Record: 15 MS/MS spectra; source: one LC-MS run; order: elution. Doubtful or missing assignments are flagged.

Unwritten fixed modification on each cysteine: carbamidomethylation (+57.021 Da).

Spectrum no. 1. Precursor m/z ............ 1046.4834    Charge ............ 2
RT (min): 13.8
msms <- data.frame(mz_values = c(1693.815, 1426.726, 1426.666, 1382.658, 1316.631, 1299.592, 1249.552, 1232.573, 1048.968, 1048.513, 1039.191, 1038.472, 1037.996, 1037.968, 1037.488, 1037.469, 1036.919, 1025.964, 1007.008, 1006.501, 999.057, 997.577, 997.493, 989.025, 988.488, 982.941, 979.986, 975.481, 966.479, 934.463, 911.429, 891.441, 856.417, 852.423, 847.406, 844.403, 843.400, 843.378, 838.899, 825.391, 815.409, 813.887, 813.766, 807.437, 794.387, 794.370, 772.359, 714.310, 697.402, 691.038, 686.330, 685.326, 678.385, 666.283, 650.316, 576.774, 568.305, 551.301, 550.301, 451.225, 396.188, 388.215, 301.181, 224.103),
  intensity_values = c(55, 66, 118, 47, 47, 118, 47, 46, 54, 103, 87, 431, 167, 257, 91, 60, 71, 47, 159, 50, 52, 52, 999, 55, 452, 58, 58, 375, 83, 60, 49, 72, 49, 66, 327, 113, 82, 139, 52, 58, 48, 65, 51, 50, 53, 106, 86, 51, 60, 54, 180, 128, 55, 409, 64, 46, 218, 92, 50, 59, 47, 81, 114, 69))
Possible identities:
1. RVGEQDSAPTQEKPTS[+79.9663]PGK	medium
2. RVGEQDSAPTQEKPT[+79.9663]SPGK	very low
Same sequence; the site is what is uncertain.
Neutral mass: 2090.952 Da
Annotated peaks under the best match: 301.181 -> y(3), 666.283 -> y(6), 794.387 -> y(7), 576.774 -> y(10)(2+), 685.326 -> b(6), 772.359 -> b(7), 843.400 -> b(8), 1426.666 -> b(13), 568.305 -> y(6)-98, 1232.573 -> y(11)-17, 825.391 -> b(8)-18, 1693.815 -> b(16)-98, 847.406 -> b(16)-98(2+), 997.493 -> p-98(2+), 1037.488 -> p-18(2+), 1037.968 -> p-17(2+), 1037.996 -> p-18(2+) iso1, 1038.472 -> p-17(2+) iso1

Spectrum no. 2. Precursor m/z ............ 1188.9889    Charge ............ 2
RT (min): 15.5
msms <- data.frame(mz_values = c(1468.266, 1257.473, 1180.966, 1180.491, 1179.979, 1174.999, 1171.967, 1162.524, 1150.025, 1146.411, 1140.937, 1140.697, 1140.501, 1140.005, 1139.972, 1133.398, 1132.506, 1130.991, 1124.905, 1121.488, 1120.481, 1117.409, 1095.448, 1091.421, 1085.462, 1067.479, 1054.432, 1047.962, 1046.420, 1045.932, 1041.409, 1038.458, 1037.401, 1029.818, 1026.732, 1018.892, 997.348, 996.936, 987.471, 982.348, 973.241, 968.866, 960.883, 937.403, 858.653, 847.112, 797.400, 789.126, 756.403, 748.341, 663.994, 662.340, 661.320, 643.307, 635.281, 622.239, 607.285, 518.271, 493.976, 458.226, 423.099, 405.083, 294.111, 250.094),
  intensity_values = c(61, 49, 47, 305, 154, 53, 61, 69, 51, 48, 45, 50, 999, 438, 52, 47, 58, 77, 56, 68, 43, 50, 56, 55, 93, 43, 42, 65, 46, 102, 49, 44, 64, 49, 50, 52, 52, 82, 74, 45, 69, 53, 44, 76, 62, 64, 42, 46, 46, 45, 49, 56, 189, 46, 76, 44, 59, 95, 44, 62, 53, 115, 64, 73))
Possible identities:
1. GQTPNHNQQDGDSGS[+79.9663]LGSPSASR	very low
2. GQTPNHNQQDGDS[+79.9663]GSLGSPSASR	very low
3. GQTPNHNQQDGDSGSLGS[+79.9663]PSASR	very low
4. GQTPNHNQQDGDSGSLGSPS[+79.9663]ASR	very low
Same sequence; the site is what is uncertain.
Neutral mass: 2375.963 Da
Annotated peaks under the best match: 661.320 -> y(7), 1085.462 -> y(11), 1045.932 -> y(20)(2+), 635.281 -> b(6), 1120.481 -> b(10), 643.307 -> y(7)-18, 756.403 -> y(8)-18, 987.471 -> y(11)-98, 996.936 -> y(20)-98(2+), 1037.401 -> y(20)-17(2+), 1140.005 -> p-98(2+), 1179.979 -> p-18(2+), 1180.491 -> p-17(2+), 1140.501 -> p-98(2+) iso1

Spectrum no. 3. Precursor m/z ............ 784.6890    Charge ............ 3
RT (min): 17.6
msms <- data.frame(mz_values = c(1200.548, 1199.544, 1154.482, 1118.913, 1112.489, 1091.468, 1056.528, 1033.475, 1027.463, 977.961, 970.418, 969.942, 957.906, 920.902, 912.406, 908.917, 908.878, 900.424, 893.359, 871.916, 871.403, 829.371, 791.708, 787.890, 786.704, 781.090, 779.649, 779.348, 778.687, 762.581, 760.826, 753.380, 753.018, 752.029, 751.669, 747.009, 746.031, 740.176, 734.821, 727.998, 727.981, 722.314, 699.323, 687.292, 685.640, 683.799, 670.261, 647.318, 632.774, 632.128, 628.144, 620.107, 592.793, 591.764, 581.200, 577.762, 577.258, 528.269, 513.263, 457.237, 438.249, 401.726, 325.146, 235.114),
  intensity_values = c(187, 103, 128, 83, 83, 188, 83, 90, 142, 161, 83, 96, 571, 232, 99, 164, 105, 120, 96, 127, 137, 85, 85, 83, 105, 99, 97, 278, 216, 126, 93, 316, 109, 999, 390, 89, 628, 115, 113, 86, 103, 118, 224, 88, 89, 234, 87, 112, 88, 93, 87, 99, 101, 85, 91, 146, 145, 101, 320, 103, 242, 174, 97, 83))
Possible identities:
1. VAENVADKNEEPS[+79.9663]SNHIPHGK	low
2. VAENVADKNEEPSS[+79.9663]NHIPHGK	low
Same sequence; the site is what is uncertain.
Neutral mass: 2351.045 Da
Annotated peaks under the best match: 438.249 -> y(4), 401.726 -> y(7)(2+), 577.258 -> y(10)(2+), 969.942 -> y(17)(2+), 1091.468 -> y(19)(2+), 727.981 -> y(19)(3+), 751.669 -> y(20)(3+), 513.263 -> b(5), 699.323 -> b(7), 1199.544 -> b(11), 957.906 -> b(17)(2+), 528.269 -> y(10)-98(2+), 592.793 -> y(11)-98(2+), 632.774 -> y(11)-18(2+), 871.403 -> y(16)-98(2+), 977.961 -> y(18)-98(2+), 591.764 -> b(11)-17(2+), 908.917 -> b(17)-98(2+), 752.029 -> p-98(3+), 778.687 -> p-18(3+), 577.762 -> y(10)(2+) iso1

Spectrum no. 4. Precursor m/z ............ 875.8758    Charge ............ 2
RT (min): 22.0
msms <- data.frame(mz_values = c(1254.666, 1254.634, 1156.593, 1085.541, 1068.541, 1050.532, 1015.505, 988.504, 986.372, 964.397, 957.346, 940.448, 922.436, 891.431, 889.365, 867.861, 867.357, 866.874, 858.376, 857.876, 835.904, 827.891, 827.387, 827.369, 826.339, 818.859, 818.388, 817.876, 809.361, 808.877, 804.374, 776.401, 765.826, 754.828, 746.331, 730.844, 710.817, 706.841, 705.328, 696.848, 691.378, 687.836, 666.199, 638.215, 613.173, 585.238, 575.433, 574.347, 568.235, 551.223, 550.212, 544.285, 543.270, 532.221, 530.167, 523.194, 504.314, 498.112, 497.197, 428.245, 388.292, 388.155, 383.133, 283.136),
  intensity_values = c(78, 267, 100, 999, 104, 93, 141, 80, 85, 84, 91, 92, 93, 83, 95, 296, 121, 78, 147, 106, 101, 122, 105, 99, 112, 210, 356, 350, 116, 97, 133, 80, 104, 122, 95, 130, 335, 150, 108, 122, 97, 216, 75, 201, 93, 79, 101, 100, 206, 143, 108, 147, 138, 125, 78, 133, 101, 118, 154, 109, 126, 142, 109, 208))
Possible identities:
1. NESS[+79.9663]PAPPDSDADKLK	fairly high
2. NES[+79.9663]SPAPPDSDADKLK	very low
Same sequence; the site is what is uncertain.
Bond coverage: 10 of 15
Neutral mass: 1749.737 Da
Order taken from the database: E2-S3, S10-D11, A12-D13, K14-K16
Annotated peaks under the best match: 388.292 -> y(3), 574.347 -> y(5), 776.401 -> y(7), 891.431 -> y(8), 988.504 -> y(9), 1085.541 -> y(10), 543.270 -> y(10)(2+), 1156.593 -> y(11), 710.817 -> y(13)(2+), 818.859 -> y(15)(2+), 498.112 -> b(4), 666.199 -> b(6), 1068.541 -> y(10)-17, 497.197 -> b(5)-98, 568.235 -> b(6)-98, 957.346 -> b(9)-18, 964.397 -> b(10)-98, 638.215 -> a(6), 866.874 -> p-18(2+), 867.357 -> p-17(2+), 428.245 -> int. ADKL

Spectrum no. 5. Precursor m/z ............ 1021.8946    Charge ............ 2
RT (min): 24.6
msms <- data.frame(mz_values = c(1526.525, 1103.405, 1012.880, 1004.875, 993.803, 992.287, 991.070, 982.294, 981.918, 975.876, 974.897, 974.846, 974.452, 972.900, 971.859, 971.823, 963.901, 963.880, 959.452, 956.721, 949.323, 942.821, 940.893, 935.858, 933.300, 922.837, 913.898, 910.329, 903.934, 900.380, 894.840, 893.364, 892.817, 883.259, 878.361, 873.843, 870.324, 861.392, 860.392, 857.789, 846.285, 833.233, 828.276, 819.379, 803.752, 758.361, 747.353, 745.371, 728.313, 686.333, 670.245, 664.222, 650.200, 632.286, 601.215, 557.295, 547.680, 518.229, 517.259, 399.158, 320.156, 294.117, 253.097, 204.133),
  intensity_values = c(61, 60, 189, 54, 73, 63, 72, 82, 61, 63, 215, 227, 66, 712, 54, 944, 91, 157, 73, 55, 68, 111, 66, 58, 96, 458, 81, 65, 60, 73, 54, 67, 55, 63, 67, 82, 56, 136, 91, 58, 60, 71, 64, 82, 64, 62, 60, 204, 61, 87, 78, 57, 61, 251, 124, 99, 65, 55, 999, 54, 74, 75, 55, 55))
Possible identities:
1. SSHSSDS[+79.9663]GGSDVDLDPTDGK	low
2. SSHSSDSGGS[+79.9663]DVDLDPTDGK	low
Same sequence; the site is what is uncertain.
Neutral mass: 2041.775 Da
Annotated peaks under the best match: 204.133 -> y(2), 517.259 -> y(5), 632.286 -> y(6), 745.371 -> y(7), 860.392 -> y(8), 959.452 -> y(9), 399.158 -> b(4), 601.215 -> b(6), 1526.525 -> b(15), 294.117 -> b(3)-18, 670.245 -> b(7)-98, 972.900 -> p-98(2+), 1012.880 -> p-18(2+)

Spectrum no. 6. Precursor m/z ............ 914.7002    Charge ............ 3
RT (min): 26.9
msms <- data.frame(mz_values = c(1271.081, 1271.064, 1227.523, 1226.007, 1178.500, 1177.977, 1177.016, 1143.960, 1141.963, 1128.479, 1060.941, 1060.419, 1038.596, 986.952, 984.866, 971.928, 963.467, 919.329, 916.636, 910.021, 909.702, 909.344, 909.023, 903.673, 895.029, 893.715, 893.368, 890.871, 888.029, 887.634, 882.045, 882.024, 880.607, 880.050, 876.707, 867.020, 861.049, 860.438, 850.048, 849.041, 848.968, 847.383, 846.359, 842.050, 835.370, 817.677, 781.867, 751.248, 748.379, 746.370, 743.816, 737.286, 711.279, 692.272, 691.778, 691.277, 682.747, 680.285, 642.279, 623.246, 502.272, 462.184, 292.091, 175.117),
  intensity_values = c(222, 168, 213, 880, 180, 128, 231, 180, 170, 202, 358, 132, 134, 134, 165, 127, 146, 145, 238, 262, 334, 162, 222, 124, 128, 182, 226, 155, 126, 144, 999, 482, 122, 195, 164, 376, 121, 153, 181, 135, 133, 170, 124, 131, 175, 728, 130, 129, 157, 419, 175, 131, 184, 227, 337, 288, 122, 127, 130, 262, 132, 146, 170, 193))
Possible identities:
1. GSM[+15.9949]PAYSGNNM[+15.9949]DKSDS[+79.9663]ELNSEVAAR	low
2. GSM[+15.9949]PAYSGNNM[+15.9949]DKS[+79.9663]DSELNSEVAAR	very low
3. GSM[+15.9949]PAYS[+79.9663]GNNM[+15.9949]DKSDSELNSEVAAR	very low
Same sequence; the site is what is uncertain.
Neutral mass: 2741.079 Da
Annotated peaks under the best match: 175.117 -> y(1), 746.370 -> y(7), 1060.419 -> y(19)(2+), 1141.963 -> y(20)(2+), 1226.007 -> y(22)(2+), 292.091 -> b(3), 623.246 -> b(6), 1128.479 -> y(21)-98(2+), 1177.016 -> y(22)-98(2+), 692.272 -> b(7)-18, 882.045 -> p-98(3+), 893.368 -> p-64(3+), 909.023 -> p-17(3+)

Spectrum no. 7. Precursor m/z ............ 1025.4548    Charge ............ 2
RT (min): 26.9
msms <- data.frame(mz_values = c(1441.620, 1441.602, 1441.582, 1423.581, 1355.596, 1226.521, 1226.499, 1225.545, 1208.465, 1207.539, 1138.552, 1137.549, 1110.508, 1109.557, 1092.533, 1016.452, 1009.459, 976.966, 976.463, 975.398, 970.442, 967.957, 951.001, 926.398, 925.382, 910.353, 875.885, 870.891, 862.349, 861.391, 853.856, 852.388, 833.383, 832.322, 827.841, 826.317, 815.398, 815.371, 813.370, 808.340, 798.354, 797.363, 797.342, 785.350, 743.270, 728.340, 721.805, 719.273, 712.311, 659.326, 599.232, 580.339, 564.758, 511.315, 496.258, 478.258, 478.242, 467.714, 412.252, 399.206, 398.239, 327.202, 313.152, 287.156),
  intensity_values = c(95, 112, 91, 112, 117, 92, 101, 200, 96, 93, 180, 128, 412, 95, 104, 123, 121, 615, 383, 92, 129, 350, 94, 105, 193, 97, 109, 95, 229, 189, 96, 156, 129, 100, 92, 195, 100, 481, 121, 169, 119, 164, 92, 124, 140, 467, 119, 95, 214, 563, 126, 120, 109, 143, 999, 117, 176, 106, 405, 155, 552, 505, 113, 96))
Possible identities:
1. LVNALSEDTGHSS[+79.9663]YPSHR	fairly high
Bond coverage: 9 of 17
Neutral mass: 2048.895 Da
Order taken from the database: L1-N3, S6-D8, T9-H11, S16-R18
Annotated peaks: 399.206 -> y(3), 496.258 -> y(4), 659.326 -> y(5), 826.317 -> y(6), 1208.465 -> y(10), 862.349 -> y(15)(2+), 327.202 -> b(3), 398.239 -> b(4), 511.315 -> b(5), 1137.549 -> b(11), 478.258 -> y(4)-18, 728.340 -> y(6)-98, 815.371 -> y(7)-98, 1009.459 -> y(9)-98, 1110.508 -> y(10)-98, 1225.545 -> y(11)-98, 1441.602 -> y(13)-98, 813.370 -> y(15)-98(2+), 853.856 -> y(15)-17(2+), 910.353 -> y(16)-18(2+), 580.339 -> b(6)-18, 1207.539 -> b(12)-17, 976.463 -> p-98(2+), 1016.452 -> p-18(2+), 976.966 -> p-98(2+) iso1, 1138.552 -> b(11) iso1

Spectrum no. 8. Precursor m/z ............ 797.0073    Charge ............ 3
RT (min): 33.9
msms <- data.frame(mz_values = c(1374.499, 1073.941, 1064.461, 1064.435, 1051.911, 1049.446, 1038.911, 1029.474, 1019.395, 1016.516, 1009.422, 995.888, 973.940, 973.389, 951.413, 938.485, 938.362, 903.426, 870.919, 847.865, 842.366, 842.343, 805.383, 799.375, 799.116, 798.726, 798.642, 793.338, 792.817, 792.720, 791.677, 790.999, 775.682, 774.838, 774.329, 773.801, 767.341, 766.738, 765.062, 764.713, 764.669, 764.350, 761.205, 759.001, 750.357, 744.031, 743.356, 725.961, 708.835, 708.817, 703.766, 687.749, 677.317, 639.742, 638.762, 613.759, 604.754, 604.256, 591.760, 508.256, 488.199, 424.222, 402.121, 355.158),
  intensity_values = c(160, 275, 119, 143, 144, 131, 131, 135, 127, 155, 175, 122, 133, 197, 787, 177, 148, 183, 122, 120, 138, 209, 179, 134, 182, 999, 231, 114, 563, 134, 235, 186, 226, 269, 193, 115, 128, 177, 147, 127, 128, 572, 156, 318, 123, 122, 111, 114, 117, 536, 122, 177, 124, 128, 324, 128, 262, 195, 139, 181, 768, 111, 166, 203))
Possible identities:
1. DKEDPQEMPHS[+79.9663]PLGSM[+15.9949]PEIR	fairly high
Bond coverage: 7 of 19
Neutral mass: 2388.000 Da
Order taken from the database: D1-D4, P5-E7, P9-H10, P12-L13, G14-M16, P17-R20
Annotated peaks: 805.383 -> y(7), 508.256 -> y(9)(2+), 591.760 -> y(10)(2+), 708.817 -> y(12)(2+), 774.329 -> y(13)(2+), 951.413 -> y(16)(2+), 488.199 -> b(4), 842.343 -> b(7), 973.389 -> b(8), 604.256 -> b(10)(2+), 1374.499 -> b(11), 687.749 -> b(11)(2+), 792.817 -> b(13)(2+), 938.362 -> b(16)(2+), 1064.435 -> y(18)-18(2+), 355.158 -> b(3)-18, 638.762 -> b(11)-98(2+), 764.350 -> p-98(3+), 790.999 -> p-18(3+), 604.754 -> b(10)(2+) iso1, 774.838 -> y(13)(2+) iso1

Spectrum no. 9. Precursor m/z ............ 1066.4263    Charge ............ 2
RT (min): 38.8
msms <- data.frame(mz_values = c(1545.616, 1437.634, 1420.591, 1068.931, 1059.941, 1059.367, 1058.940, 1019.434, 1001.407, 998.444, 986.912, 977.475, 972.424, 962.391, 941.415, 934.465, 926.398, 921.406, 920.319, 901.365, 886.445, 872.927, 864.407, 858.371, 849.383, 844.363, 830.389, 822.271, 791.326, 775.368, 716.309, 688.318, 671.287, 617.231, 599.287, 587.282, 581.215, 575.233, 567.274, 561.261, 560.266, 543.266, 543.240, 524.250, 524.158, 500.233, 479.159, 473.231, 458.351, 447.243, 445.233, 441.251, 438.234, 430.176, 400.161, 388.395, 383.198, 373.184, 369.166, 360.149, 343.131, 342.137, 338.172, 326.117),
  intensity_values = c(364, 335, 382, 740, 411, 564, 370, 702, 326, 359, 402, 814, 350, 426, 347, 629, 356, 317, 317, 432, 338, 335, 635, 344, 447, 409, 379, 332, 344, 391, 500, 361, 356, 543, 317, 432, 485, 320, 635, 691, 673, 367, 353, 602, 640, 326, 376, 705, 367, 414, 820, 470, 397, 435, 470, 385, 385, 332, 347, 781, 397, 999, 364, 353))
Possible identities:
1. TGSNISGAS[+79.9663]SDIS[+79.9663]LDEQYK	low
2. TGSNISGASS[+79.9663]DIS[+79.9663]LDEQYK	very low
3. TGSNIS[+79.9663]GASSDIS[+79.9663]LDEQYK	very low
Same sequence; the site is what is uncertain.
Neutral mass: 2130.838 Da
Annotated peaks under the best match: 438.234 -> y(3), 567.274 -> y(4), 962.391 -> y(7), 360.149 -> b(4), 473.231 -> b(5), 560.266 -> b(6), 688.318 -> b(8), 864.407 -> y(7)-98, 977.475 -> y(8)-98, 342.137 -> b(4)-18, 343.131 -> b(4)-17, 543.240 -> b(6)-17, 599.287 -> b(7)-18, 671.287 -> b(8)-17, 844.363 -> b(10)-98

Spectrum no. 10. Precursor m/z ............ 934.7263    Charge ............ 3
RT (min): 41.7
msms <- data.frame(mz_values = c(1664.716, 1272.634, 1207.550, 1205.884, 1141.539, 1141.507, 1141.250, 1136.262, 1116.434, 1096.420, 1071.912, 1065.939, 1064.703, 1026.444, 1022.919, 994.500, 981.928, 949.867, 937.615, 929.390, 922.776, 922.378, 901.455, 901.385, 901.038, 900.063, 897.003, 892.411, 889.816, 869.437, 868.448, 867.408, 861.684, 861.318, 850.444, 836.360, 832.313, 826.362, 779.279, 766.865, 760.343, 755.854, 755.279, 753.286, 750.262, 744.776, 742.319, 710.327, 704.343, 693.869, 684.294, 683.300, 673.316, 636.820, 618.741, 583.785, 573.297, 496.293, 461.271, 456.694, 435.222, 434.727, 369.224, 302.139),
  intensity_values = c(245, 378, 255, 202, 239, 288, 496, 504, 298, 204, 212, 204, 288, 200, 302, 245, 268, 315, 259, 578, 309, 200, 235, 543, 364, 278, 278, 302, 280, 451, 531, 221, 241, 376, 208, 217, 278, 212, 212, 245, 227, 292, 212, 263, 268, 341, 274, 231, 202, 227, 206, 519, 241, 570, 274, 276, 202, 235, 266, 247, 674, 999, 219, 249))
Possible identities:
1. NSPSSSLSPGSGGTDSDS[+79.9663]SFPPTPTAER	very low
2. NSPSSSLSPGSGGTDSDSS[+79.9663]FPPTPTAER	very low
3. NSPSSSLS[+79.9663]PGSGGTDSDSSFPPTPTAER	very low
4. NS[+79.9663]PSSSLSPGSGGTDSDSSFPPTPTAER	very low
Same sequence; the site is what is uncertain.
Neutral mass: 2801.157 Da
Annotated peaks under the best match: 573.297 -> y(5), 868.448 -> y(8), 434.727 -> y(8)(2+), 673.316 -> b(7), 760.343 -> b(8), 850.444 -> y(8)-18

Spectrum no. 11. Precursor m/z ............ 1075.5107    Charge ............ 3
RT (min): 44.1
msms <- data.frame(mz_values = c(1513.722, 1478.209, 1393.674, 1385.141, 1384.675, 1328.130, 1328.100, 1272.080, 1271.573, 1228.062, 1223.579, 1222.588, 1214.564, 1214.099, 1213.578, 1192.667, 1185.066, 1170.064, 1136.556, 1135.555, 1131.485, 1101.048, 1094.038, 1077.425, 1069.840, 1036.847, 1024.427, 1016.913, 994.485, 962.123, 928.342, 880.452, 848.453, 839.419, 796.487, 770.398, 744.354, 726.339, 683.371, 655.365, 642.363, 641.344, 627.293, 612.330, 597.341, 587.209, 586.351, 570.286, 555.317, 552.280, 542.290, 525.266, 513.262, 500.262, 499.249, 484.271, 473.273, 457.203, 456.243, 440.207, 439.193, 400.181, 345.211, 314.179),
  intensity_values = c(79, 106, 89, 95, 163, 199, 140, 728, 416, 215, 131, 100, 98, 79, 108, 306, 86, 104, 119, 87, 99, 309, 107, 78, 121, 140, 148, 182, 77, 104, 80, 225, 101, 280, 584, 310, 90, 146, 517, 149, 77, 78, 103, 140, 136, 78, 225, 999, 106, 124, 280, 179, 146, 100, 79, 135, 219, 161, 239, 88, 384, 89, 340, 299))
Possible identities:
1. GAAAADLLSSS[+79.9663]PESQHGGTQSPGGGQPLLQPTK	fairly high
Bond coverage: 11 of 32
Neutral mass: 3223.510 Da
Order taken from the database: G1-D6, S10-S11, P12-Q15, H16-S21, P22-Q26, P27-L28, P31-K33
Annotated peaks: 345.211 -> y(3), 473.273 -> y(4), 586.351 -> y(5), 796.487 -> y(7), 1192.667 -> y(12), 880.452 -> y(18)(2+), 1101.048 -> y(22)(2+), 1228.062 -> y(24)(2+), 1271.573 -> y(25)(2+), 1328.130 -> y(26)(2+), 1384.675 -> y(27)(2+), 457.203 -> b(6), 570.286 -> b(7), 683.371 -> b(8), 770.398 -> b(9), 1024.427 -> b(11), 456.243 -> y(4)-17, 1135.555 -> y(23)-98(2+), 1222.588 -> y(25)-98(2+), 439.193 -> b(6)-18, 552.280 -> b(7)-18, 839.419 -> b(10)-18, 1214.564 -> b(27)-98(2+), 542.290 -> a(7), 1069.840 -> p-17(3+), 1272.080 -> y(25)(2+) iso1

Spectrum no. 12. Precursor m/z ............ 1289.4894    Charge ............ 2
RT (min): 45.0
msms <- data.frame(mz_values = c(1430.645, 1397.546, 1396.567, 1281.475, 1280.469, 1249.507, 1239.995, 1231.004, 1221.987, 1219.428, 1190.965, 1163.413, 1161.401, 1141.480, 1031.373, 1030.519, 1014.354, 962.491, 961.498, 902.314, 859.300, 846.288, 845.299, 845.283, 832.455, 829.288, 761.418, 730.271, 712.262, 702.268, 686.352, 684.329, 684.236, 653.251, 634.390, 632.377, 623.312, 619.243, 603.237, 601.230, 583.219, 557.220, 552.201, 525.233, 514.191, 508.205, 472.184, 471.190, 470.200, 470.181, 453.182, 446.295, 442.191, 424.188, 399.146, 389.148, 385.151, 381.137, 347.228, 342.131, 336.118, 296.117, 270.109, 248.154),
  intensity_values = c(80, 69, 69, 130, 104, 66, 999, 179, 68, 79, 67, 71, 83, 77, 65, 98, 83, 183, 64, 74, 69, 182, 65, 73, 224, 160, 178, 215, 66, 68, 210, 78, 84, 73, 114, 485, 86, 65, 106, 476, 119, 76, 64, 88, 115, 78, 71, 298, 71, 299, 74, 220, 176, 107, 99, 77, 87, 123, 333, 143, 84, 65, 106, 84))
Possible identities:
1. [-17.0265]-QCLEDSDAGASNEYDSS[+79.9663]PAAWNK	very low
2. [-17.0265]-QCLEDSDAGASNEYDS[+79.9663]SPAAWNK	very low
3. [-17.0265]-QCLEDSDAGASNEY[+79.9663]DSSPAAWNK	very low
Same sequence; the site is what is uncertain.
Neutral mass: 2576.964 Da
Annotated peaks under the best match: 686.352 -> y(6), 385.151 -> b(3), 514.191 -> b(4), 902.314 -> b(8), 1280.469 -> p-18(2+)

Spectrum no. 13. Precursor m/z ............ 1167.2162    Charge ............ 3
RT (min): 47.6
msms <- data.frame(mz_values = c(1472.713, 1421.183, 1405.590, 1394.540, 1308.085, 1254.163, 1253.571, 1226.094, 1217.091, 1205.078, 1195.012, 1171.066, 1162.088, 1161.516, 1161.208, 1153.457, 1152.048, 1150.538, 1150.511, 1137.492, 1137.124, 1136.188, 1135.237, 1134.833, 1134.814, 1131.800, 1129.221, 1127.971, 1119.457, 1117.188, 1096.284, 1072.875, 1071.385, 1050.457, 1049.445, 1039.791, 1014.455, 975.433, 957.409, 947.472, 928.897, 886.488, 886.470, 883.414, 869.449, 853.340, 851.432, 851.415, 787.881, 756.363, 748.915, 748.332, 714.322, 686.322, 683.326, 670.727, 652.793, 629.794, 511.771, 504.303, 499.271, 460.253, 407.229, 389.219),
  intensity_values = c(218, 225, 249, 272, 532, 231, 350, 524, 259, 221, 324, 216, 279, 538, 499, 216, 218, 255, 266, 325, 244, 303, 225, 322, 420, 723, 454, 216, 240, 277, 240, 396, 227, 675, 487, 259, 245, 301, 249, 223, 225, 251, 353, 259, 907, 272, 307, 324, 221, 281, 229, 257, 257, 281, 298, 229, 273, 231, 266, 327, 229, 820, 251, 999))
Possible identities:
1. QFIAAQNLGPASGHGTPASSPSSSSLPSPMS[+79.9663]PTPR	low
2. QFIAAQNLGPASGHGTPASSPSSSSLPS[+79.9663]PMSPTPR	very low
Same sequence; the site is what is uncertain.
Neutral mass: 3498.627 Da
Annotated peaks under the best match: 1049.445 -> y(9), 975.433 -> y(19)(2+), 1195.012 -> y(24)(2+), 389.219 -> b(3), 460.253 -> b(4), 886.470 -> b(8), 1226.094 -> b(26)(2+), 756.363 -> b(7)-17, 869.449 -> b(8)-17, 851.415 -> b(18)-17(2+), 1217.091 -> b(26)-18(2+), 1161.208 -> p-18(3+)

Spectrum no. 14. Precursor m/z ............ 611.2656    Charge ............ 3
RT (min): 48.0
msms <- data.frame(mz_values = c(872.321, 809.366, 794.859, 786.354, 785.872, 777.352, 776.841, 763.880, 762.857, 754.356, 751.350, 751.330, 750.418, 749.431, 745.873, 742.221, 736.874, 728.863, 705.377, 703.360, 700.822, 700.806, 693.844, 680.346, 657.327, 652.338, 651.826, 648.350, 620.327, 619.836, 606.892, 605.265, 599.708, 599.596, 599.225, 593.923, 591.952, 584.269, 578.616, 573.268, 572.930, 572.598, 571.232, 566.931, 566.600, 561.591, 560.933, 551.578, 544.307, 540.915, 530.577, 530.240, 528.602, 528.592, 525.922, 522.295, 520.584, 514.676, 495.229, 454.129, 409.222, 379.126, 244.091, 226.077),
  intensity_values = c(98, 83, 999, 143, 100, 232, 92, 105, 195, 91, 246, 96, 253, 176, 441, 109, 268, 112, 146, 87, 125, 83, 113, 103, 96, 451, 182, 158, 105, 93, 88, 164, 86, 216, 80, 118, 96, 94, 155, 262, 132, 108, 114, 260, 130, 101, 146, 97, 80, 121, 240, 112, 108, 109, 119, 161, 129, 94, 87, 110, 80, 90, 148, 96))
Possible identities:
1. DQSTSM[+15.9949]S[+79.9663]HINLLFSR	low
2. DQSTS[+79.9663]M[+15.9949]SHINLLFSR	very low
Same sequence; the site is what is uncertain.
Neutral mass: 1830.775 Da
Annotated peaks under the best match: 409.222 -> y(3), 522.295 -> y(4), 749.431 -> y(6), 700.822 -> y(11)(2+), 751.350 -> y(12)(2+), 794.859 -> y(13)(2+), 572.930 -> y(14)(3+), 244.091 -> b(2), 599.225 -> b(10)(2+), 651.826 -> y(11)-98(2+), 745.873 -> y(13)-98(2+), 785.872 -> y(13)-18(2+), 786.354 -> y(13)-17(2+), 872.321 -> b(8)-98, 776.841 -> b(13)-18(2+), 578.616 -> p-98(3+), 605.265 -> p-18(3+), 573.268 -> y(14)(3+) iso1

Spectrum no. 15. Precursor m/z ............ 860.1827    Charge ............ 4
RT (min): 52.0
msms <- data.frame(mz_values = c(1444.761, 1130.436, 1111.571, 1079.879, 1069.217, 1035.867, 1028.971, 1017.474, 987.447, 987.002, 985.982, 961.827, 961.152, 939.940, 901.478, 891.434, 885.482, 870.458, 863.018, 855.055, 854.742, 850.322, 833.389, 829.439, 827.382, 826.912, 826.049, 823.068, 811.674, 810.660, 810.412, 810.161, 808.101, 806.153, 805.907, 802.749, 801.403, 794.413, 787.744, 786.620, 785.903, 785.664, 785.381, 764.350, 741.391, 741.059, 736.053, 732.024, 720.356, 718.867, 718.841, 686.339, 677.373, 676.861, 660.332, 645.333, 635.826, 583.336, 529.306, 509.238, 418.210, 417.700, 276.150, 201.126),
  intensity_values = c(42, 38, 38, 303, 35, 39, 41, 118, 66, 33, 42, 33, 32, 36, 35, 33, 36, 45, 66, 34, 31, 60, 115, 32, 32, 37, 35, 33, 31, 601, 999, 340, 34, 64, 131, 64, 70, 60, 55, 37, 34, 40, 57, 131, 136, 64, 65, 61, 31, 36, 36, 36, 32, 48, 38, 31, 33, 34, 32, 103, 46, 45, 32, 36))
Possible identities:
1. TVPLFPHPPVPSLSTSESKPPPQPSPPTS[+79.9663]PVR	low
2. TVPLFPHPPVPSLSTSESKPPPQPSPPT[+79.9663]SPVR	very low
Same sequence; the site is what is uncertain.
Neutral mass: 3436.702 Da
Annotated peaks under the best match: 833.389 -> y(7), 1017.474 -> y(9), 509.238 -> y(9)(2+), 718.841 -> y(13)(2+), 785.903 -> y(29)(4+), 1079.879 -> y(30)(3+), 810.161 -> y(30)(4+), 201.126 -> b(2), 829.439 -> b(16)(2+), 901.478 -> b(26)(3+), 810.412 -> y(30)(4+) iso1, 810.660 -> y(30)(4+) iso2

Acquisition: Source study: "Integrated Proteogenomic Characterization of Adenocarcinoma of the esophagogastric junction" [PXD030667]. The specimen is from Homo sapiens. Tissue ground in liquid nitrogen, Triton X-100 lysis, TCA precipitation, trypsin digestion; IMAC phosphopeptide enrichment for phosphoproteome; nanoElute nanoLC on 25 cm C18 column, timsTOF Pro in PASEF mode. The protein sample was treated with trypsin for digestion.